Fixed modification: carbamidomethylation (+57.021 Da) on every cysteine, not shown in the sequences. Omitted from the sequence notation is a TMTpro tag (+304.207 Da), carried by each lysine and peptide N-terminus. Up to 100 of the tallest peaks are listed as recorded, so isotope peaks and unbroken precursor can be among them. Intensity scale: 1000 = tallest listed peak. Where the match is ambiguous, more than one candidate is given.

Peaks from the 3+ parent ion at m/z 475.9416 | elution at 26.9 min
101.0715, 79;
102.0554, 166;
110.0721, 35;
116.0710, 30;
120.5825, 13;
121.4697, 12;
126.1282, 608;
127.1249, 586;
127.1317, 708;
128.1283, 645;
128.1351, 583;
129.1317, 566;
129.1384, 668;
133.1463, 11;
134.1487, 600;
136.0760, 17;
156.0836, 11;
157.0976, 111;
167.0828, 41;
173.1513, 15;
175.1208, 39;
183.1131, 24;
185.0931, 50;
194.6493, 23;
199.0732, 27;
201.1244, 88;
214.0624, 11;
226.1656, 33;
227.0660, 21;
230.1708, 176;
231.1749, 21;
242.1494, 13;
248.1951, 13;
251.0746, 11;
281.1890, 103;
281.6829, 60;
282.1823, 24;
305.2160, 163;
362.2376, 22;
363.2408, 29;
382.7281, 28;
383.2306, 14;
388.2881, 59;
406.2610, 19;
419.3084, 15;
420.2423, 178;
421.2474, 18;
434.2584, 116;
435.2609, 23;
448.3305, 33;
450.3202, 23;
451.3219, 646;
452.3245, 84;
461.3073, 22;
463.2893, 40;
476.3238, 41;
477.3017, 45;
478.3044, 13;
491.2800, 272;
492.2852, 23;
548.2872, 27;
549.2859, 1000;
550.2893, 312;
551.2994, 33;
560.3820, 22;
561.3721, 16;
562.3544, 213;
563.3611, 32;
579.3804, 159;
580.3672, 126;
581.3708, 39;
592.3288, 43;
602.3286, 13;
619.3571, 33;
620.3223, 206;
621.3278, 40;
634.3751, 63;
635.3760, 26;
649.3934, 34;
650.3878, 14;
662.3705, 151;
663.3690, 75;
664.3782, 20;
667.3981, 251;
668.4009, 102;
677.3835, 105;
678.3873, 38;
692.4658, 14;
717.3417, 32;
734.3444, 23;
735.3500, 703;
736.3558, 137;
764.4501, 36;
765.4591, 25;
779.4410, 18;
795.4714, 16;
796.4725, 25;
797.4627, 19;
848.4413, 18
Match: EDIPSEK
Estimated probability: 0.99
Modified residues: only the fixed ones; Calculated monoisotopic mass: 1424.8008 Da; Precursor neutral mass: 1424.803 Da
Annotation:
* 451.3219 = y(1)
* 226.1656 = y(1)^2
* 580.3672 = y(2)
* 667.3981 = y(3)
* 764.4501 = y(4)
* 382.7281 = y(4)^2
* 434.2584 = b(1)
* 549.2859 = b(2)
* 662.3705 = b(3)
* 562.3544 = y(2)-H2O
* 281.6829 = y(2)-H2O^2
* 406.2610 = a(1)
* 634.3751 = a(3)
* 157.0976 = internal PS-CO
* 167.0828 = internal PS-H2O
* 185.0931 = internal PS
* 102.0554 = immonium E
* 305.2160 = tag ion
* 126.1282 = tag reporter
* 127.1249 = tag reporter
* 127.1317 = tag reporter
* 128.1283 = tag reporter
* 128.1351 = tag reporter
* 129.1317 = tag reporter
* 129.1384 = tag reporter
* 133.1463 = tag reporter
* 134.1487 = tag reporter
* 282.1823 = y(2)-H2O^2 iso1
* 383.2306 = y(4)^2 iso1
* 435.2609 = b(1) iso1
* 452.3245 = y(1) iso1
* 550.2893 = b(2) iso1
* 563.3611 = y(2)-H2O iso1
* 581.3708 = y(2) iso1
* 635.3760 = a(3) iso1
* 663.3690 = b(3) iso1
* 664.3782 = b(3) iso2
* 668.4009 = y(3) iso1
* 765.4591 = y(4) iso1

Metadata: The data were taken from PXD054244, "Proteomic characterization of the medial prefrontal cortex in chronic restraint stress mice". The sample was prepared from Mus musculus. Sample details: material: medial prefrontal cortex. Proteins were cut into peptides with trypsin. Mass spectrometer: Orbitrap Fusion Lumos.